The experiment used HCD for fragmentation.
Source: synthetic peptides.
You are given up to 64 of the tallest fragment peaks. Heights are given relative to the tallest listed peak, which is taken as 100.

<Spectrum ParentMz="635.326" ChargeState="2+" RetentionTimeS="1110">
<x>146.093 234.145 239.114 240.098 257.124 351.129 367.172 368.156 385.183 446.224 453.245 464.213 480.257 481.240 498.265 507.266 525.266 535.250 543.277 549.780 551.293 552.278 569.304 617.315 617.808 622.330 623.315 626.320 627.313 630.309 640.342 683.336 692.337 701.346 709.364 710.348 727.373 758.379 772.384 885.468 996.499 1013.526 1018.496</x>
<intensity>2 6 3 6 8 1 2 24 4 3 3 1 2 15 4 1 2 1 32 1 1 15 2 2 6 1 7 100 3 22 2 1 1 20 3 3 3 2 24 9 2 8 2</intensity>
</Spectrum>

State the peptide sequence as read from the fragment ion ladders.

For precursor m/z 635.326 and charge 2+: neutral mass 1268.637 Da.

y-ion series, C-terminus onward, starting at 19.018 (water plus a proton):
y2 234.145: +215.127 = a gap (could be K + S, in either order)
y4 446.224: +212.079 = a gap (could be D + P, in either order)
y5 543.277: +97.053 = P
y6 630.309: +87.032 = S
y7 701.346: +71.037 = A
y8 772.384: +71.038 = A
y9 885.468: +113.084 = L/I
y10 1013.526: +128.058 = Q
Step from the last y ion to MH+: 256.12 = perhaps Q + Q

The b series goes from the N-terminus, and its starting value is a proton (1.007):
b2 257.124: +256.117 = perhaps Q + Q
b3 385.183: +128.059 = Q
b4 498.265: +113.082 = L/I
b5 569.304: +71.039 = A
b6 640.342: +71.038 = A
b7 727.373: +87.031 = S

So far the sequence reads [gap 256.117]QLAASP[gap 212.079][gap 215.127], with masses in place of the unread parts. Mass does not tell L from I, so L stands for either.

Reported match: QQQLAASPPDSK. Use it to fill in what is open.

256.117 = QQ (calculated 256.117)
212.079 = PD (calculated 212.080)
215.127 = SK (calculated 215.127)
Calculated mass 1268.636 Da; observed 1268.637 Da.

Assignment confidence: high, 99%
Peaks accounted for: 234.145 [y2], 239.114 [b2-H2O], 240.098 [b2-NH3], 257.124 [b2], 367.172 [b3-H2O], 368.156 [b3-NH3], 385.183 [b3], 446.224 [y4], 480.257 [b4-H2O], 481.240 [b4-NH3], 498.265 [b4], 507.266 [y10 2+], 525.266 [y5-H2O], 543.277 [y5], 551.293 [b5-H2O], 552.278 [b5-NH3], 569.304 [b5], 622.330 [b6-H2O], 623.315 [b6-NH3], 626.320 [parent-H2O 2+], 630.309 [y6], 640.342 [b6], 683.336 [y7-H2O], 701.346 [y7], 709.364 [b7-H2O], 710.348 [b7-NH3], 727.373 [b7], 772.384 [y8], 885.468 [y9], 996.499 [y10-NH3], 1013.526 [y10], 1018.496 [b10-H2O]